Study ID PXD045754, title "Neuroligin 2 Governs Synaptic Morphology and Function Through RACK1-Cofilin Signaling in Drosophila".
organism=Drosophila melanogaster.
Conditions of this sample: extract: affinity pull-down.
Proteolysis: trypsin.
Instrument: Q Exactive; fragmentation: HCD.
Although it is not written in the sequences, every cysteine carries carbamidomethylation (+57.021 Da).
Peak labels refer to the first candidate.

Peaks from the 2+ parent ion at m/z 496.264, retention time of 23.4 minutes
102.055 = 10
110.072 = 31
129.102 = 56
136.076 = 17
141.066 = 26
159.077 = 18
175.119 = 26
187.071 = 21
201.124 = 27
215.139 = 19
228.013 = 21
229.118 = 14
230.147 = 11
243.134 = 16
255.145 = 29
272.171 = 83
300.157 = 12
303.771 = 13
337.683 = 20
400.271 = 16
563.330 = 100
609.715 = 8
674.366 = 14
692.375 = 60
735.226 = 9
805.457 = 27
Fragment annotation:
ion	m/z
y(1) +R	175.119
y(2) +P	272.171
y(3) +K	400.271
y(4) +Y	563.330
y(5) +E	692.375
y(6) +L	805.457
b(2) +AD	187.071
b(3) +L	300.157
y(2)-NH3	255.145
y(5)-H2O	674.366
y(5)-H2O++	337.683
a(2)	159.077
DL-CO internal	201.124
LE-CO internal	215.139
DL internal	229.118
LE internal	243.134
immonium E	102.055
immonium Y	136.076
Peptide call: ADLEYKPR
Certainty: near certain, 99%
Modified residues: none | Theoretical neutral mass: 990.5134 Da | Explained intensity: 75% | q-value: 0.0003 | Protein: Neither inactivation nor afterpotential protein C (ninaC, P10676) | Residues: 935-942 | Measured neutral mass: 990.513 Da